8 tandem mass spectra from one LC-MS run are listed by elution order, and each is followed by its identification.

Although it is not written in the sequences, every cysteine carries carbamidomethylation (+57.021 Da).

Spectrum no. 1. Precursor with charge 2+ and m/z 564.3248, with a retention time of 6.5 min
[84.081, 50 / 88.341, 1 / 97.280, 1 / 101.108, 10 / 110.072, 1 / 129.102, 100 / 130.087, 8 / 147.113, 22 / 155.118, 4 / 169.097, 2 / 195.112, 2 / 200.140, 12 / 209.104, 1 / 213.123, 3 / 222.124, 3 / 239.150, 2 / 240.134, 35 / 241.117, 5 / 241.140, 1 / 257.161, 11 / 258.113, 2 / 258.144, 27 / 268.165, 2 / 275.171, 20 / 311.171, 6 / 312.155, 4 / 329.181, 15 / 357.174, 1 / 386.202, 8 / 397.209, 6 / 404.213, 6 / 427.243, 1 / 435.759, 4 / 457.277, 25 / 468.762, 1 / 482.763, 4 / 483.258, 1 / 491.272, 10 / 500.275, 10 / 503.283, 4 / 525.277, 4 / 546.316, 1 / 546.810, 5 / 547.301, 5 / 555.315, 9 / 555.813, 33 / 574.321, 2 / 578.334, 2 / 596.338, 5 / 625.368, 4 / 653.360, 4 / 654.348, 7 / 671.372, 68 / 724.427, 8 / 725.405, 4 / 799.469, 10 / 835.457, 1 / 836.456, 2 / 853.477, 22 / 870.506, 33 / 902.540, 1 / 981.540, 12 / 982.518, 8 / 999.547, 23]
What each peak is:
147.113 y(1)
275.171 y(2)
404.213 y(3)
503.283 y(4)
574.321 y(5)
671.372 y(6)
799.469 y(7)
870.506 y(8)
435.759 y(8)(2+)
999.547 y(9)
500.275 y(9)(2+)
258.144 b(2)
329.181 b(3)
457.277 b(4)
625.368 b(6)
853.477 b(8)
427.243 b(8)(2+)
981.540 b(9)
491.272 b(9)(2+)
129.102 y(1)-H2O
130.087 y(1)-NH3
257.161 y(2)-H2O
386.202 y(3)-H2O
653.360 y(6)-H2O
654.348 y(6)-NH3
982.518 y(9)-NH3
240.134 b(2)-H2O
241.117 b(2)-NH3
311.171 b(3)-H2O
312.155 b(3)-NH3
836.456 b(8)-NH3
482.763 b(9)-NH3(2+)
101.108 a(1)
555.315 p-H2O(2+)
555.813 p-NH3(2+)
169.097 int PA
200.140 int AK
268.165 int PAV
357.174 int VEQ
397.209 int PAVE
84.081 imm(K-NH3)
Sequence: KEAKPAVEQK
Estimated confidence: 99%

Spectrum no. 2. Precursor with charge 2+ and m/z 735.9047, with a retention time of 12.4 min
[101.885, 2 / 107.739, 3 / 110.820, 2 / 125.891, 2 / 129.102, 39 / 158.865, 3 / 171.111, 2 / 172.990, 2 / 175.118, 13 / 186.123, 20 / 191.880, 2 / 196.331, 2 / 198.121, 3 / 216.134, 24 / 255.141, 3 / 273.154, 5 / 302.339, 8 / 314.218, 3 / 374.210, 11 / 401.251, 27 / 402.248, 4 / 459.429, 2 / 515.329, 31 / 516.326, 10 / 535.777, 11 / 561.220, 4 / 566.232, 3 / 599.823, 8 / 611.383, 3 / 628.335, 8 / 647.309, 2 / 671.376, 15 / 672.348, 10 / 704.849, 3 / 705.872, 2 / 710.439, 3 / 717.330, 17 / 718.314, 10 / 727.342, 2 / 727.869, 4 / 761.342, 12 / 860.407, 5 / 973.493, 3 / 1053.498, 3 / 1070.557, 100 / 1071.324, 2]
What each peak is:
175.118 y(1)
374.210 y(4)
647.309 y(7)
761.342 y(8)
860.407 y(9)
973.493 y(10)
1070.557 y(11)
535.777 y(11)(2+)
599.823 y(12)(2+)
628.335 y(13)(2+)
216.134 b(2)
273.154 b(3)
401.251 b(4)
611.383 b(6)
710.439 b(7)
198.121 b(2)-H2O
255.141 b(3)-H2O
186.123 int KG
314.218 int KGK
Sequence: SKGKPIVNSADAAGR
Estimated confidence: 99%

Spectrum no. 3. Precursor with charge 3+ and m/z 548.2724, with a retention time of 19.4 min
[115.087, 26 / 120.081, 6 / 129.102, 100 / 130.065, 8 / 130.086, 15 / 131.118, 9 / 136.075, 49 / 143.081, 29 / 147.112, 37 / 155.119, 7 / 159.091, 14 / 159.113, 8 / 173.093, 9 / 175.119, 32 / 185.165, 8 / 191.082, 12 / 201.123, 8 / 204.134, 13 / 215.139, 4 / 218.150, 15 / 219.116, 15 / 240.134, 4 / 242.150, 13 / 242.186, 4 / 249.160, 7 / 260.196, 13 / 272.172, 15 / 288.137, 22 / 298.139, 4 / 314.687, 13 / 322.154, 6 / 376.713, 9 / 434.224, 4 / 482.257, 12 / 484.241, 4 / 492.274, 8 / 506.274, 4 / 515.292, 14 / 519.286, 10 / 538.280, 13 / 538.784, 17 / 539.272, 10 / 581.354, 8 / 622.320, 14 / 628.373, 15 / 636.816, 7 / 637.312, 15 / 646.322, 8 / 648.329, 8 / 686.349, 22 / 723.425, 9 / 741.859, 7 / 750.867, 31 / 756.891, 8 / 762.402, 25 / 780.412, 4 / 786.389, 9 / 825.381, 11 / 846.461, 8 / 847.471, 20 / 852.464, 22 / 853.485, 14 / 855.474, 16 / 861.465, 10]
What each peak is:
147.112 y(1)
218.150 y(2)
628.373 y(6)
314.687 y(6)(2+)
622.320 y(12)(2+)
686.349 y(13)(2+)
750.867 y(14)(2+)
786.389 y(15)(2+)
143.081 b(2)
129.102 y(1)-H2O
130.086 y(1)-NH3
201.123 y(2)-NH3
741.859 y(14)-H2O(2+)
115.087 a(2)
298.139 int PEA
Sequence: AAEQGRADDTPEAIAK
Estimated confidence: 90%
Likely co-fragmented peptide: KHINTWVAEKTEGK (3+), giving y(2) 204.134, y(4) 434.224, y(7) 762.402, b(6) 780.412, y(8) 861.465

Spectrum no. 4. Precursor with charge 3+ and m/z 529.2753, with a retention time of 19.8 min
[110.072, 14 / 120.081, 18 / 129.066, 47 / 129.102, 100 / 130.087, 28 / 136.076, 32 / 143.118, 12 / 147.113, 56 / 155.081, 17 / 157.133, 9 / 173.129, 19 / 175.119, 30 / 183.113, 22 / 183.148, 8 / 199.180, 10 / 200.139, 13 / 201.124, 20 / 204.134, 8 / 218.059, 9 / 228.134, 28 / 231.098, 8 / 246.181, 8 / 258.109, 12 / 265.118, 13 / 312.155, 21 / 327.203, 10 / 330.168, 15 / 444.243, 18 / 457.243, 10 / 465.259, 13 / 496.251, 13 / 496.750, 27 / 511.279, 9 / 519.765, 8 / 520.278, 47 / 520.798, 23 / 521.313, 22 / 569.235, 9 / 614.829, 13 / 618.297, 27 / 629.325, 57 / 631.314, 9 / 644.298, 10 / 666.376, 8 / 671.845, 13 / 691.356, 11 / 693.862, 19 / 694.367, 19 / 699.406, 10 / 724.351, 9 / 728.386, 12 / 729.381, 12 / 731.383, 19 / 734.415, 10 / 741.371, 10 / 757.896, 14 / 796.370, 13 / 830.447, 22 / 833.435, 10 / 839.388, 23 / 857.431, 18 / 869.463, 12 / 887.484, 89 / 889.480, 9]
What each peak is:
147.113 y(1)
691.356 y(6)
887.484 y(8)
444.243 y(8)(2+)
614.829 y(11)(2+)
693.862 y(13)(2+)
729.381 y(14)(2+)
757.896 y(15)(2+)
129.066 b(2)
129.102 y(1)-H2O
130.087 y(1)-NH3
869.463 y(8)-H2O
569.235 b(7)-NH3
312.155 int PVD
694.367 y(13)(2+) 13C
Sequence: AGAGTNNIPVDKATEK
Estimated confidence: 90%

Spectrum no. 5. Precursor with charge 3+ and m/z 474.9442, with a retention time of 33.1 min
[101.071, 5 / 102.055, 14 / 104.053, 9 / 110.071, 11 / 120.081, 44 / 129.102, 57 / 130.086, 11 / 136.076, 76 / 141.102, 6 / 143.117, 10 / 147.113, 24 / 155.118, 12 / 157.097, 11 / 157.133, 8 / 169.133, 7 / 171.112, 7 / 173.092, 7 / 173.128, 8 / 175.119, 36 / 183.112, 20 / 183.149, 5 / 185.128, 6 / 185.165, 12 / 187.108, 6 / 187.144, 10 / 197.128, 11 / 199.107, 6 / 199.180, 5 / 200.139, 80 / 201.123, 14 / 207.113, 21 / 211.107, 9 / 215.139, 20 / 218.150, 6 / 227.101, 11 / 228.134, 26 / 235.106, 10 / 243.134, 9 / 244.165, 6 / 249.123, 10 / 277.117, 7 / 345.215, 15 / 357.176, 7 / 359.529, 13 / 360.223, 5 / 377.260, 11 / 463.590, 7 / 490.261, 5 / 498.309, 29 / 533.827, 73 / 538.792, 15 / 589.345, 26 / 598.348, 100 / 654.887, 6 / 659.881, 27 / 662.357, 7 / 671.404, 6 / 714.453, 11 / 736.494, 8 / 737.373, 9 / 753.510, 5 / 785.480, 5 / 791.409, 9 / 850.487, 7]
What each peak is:
175.119 y(1)
753.510 y(6)
377.260 y(6)(2+)
498.309 y(9)(2+)
533.827 y(10)(2+)
598.348 y(11)(2+)
654.887 y(12)(2+)
228.134 b(2)
357.176 b(3)
589.345 y(11)-H2O(2+)
211.107 b(2)-NH3
200.139 a(2)
102.055 imm(E)
Sequence: NLEAGANPIVLRR
Estimated confidence: 99%

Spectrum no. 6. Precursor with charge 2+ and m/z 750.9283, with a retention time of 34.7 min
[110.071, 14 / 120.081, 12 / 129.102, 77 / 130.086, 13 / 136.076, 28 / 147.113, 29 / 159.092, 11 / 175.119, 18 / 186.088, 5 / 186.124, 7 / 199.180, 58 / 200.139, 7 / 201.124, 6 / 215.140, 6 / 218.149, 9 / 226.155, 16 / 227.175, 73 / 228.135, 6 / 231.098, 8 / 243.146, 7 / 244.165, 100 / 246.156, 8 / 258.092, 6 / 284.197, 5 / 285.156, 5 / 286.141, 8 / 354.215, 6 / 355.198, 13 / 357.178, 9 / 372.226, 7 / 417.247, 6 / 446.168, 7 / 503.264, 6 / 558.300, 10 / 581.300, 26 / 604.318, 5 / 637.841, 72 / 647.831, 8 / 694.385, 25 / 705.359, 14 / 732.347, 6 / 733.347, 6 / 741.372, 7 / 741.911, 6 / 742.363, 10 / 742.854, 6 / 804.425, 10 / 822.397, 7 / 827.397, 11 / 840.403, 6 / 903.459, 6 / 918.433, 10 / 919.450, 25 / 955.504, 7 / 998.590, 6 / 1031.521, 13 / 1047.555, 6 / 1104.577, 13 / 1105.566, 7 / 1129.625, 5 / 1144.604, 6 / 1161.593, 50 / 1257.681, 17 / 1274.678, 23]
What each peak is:
147.113 y(1)
244.165 y(2)
372.226 y(3)
503.264 y(4)
604.318 y(5)
705.359 y(6)
804.425 y(7)
919.450 y(8)
1047.555 y(9)
1104.577 y(10)
1161.593 y(11)
581.300 y(11)(2+)
1274.678 y(12)
637.841 y(12)(2+)
694.385 y(13)(2+)
227.175 b(2)
998.590 b(10)
1129.625 b(11)
1257.681 b(12)
129.102 y(1)-H2O
130.086 y(1)-NH3
226.155 y(2)-H2O
354.215 y(3)-H2O
355.198 y(3)-NH3
199.180 a(2)
186.124 int GK
201.124 int VT
228.135 int IGG
243.146 int GGK
284.197 int LIG
Sequence: ILIGGKDVTTMQPK
Estimated confidence: 99%

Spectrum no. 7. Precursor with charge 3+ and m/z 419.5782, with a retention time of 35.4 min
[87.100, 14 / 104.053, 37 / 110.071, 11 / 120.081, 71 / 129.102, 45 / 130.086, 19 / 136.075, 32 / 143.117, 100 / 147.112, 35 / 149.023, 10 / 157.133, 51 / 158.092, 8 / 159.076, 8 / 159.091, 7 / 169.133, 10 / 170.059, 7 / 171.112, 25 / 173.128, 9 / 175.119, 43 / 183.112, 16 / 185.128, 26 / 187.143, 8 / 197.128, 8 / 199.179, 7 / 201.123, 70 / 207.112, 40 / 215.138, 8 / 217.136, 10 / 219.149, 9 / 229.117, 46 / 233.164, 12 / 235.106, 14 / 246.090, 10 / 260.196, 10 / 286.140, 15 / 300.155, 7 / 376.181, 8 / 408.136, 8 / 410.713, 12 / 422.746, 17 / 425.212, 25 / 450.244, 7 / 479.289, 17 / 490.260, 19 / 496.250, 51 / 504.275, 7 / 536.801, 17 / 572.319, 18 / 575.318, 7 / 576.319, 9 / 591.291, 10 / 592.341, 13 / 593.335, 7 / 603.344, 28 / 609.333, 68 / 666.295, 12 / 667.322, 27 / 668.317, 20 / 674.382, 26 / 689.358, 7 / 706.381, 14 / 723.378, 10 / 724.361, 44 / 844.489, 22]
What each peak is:
147.112 y(1)
376.181 y(3)
504.275 y(4)
674.382 y(6)
844.489 y(8)
422.746 y(8)(2+)
479.289 y(9)(2+)
536.801 y(10)(2+)
572.319 y(11)(2+)
185.128 b(2)
300.155 b(3)
129.102 y(1)-H2O
130.086 y(1)-NH3
157.133 a(2)
Sequence: LADLGLGLKNDK
Estimated confidence: 99%

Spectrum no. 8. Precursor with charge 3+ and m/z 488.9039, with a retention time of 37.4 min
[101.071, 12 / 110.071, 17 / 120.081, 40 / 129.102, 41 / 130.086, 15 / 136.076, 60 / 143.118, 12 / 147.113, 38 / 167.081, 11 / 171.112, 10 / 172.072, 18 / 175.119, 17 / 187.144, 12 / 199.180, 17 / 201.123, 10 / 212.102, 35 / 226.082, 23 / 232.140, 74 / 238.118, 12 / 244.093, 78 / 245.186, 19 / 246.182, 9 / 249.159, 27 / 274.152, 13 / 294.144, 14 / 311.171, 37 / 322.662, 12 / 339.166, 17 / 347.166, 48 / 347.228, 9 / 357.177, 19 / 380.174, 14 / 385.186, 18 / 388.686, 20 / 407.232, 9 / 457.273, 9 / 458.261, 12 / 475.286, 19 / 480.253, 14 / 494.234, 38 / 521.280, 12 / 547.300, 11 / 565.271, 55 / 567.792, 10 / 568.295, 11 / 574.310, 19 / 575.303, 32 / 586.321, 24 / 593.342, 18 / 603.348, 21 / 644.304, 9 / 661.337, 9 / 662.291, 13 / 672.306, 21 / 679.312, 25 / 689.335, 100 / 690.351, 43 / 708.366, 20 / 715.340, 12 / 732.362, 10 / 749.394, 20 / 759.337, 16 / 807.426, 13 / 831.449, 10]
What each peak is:
175.119 y(1)
232.140 y(2)
347.166 y(3)
494.234 y(4)
565.271 y(5)
679.312 y(6)
388.686 y(7)(2+)
689.335 b(6)
662.291 y(6)-NH3
759.337 y(7)-NH3
380.174 y(7)-NH3(2+)
672.306 b(6)-NH3
385.186 b(7)-NH3(2+)
661.337 a(6)
311.171 int VNP
120.081 imm(F)
Sequence: DFRGVNPNAFDGR
Estimated confidence: 99%

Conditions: The protease used was trypsin.